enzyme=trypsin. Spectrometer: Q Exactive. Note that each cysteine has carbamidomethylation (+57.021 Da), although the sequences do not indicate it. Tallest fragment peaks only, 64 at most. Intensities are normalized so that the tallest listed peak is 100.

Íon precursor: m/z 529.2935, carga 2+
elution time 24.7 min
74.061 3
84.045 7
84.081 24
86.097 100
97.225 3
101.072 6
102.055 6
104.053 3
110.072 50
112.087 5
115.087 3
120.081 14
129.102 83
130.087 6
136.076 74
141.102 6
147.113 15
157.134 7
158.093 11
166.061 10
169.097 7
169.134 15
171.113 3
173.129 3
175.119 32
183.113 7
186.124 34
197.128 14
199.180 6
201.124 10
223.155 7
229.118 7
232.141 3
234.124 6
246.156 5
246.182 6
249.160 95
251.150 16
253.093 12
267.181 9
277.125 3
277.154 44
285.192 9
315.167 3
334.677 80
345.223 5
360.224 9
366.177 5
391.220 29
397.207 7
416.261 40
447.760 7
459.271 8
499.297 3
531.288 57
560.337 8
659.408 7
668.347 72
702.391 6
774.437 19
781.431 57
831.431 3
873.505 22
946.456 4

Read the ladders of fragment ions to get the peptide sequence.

Since the precursor at m/z 529.2935 has charge 2+, its neutral mass is 1056.572 Da.

From the C-terminus, the y series, with water plus one proton (19.018) as its origin:
y1 175.119: +156.101 = R
y2 246.156: +71.037 = A
y3 345.223: +99.067 = V
y4 416.261: +71.038 = A
y5 531.288: +115.027 = D
y6 668.347: +137.059 = H
y7 781.431: +113.084 = L/I
Spacing between the final y ion and MH+: 276.15 = possibly L/I + Y (order not shown)

Reading, N- to C-terminus: {276.15}LHDAVAR (unresolved stretches are given as masses). Any L could be I.

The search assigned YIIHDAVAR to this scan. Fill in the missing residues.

YI weighs 276.147, for the gap of 276.15.
The peptide's calculated mass is 1056.572 Da.

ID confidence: confident, 99%
Labelled peaks: imm. L/I = 86.097 | imm. H = 110.072 | imm. R-NH3 = 112.087 | imm. Y = 136.076 | y1-NH3 = 158.093 | internal-AV = 171.113 | y1 = 175.119 | internal-IH-CO = 223.155 | y2 = 246.156 | a2 = 249.160 | internal-IH = 251.150 | internal-HD = 253.093 | b2 = 277.154 | y6++ = 334.677 | y3 = 345.223 | internal-IHD = 366.177 | y7++ = 391.220 | y4 = 416.261 | y8++ = 447.760 | y5 = 531.288 | y6 = 668.347 | y7 = 781.431
Probably mixed in: GKVDVTVNVK (2+, m/z 529.81): y1 = 147.113 | b2 = 186.124 | y2 = 246.182 | b3 = 285.192 | y3 = 360.224 | y5 = 560.337 | y6 = 659.408 | y7 = 774.437 | y8 = 873.505